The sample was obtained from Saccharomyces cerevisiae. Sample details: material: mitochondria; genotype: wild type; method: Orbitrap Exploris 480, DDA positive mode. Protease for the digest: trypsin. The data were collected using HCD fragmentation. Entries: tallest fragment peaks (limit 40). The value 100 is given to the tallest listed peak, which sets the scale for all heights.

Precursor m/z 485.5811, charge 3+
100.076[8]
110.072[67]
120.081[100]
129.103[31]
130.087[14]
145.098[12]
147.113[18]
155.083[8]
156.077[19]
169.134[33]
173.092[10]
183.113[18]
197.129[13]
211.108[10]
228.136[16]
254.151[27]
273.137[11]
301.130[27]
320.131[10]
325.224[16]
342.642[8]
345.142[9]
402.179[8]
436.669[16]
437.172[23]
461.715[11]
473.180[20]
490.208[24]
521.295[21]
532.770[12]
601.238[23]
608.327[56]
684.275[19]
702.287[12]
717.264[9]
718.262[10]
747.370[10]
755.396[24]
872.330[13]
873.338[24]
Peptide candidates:
  ATAFHEAGHAIMAK, probable, 90%
Elemental formula: C64H99N19O18S; Precursor mass error: +5.4 ppm; Backbone bonds with an ion: 4 of 13; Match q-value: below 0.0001; From protein: Mitochondrial inner membrane i-AAA protease supercomplex subunit YME1 (YME1, P32795); Residues: 536-549; Protein's organism: Saccharomyces cerevisiae; Neutral mass: 1453.721 Da
Marked peaks:
110.072	H immonium
120.081	F immonium
129.103	y1-18
130.087	y1-17
145.098	a2
147.113	y1
155.083	b2-18
173.092	b2
461.715	b9(2+)
532.770	y10(2+)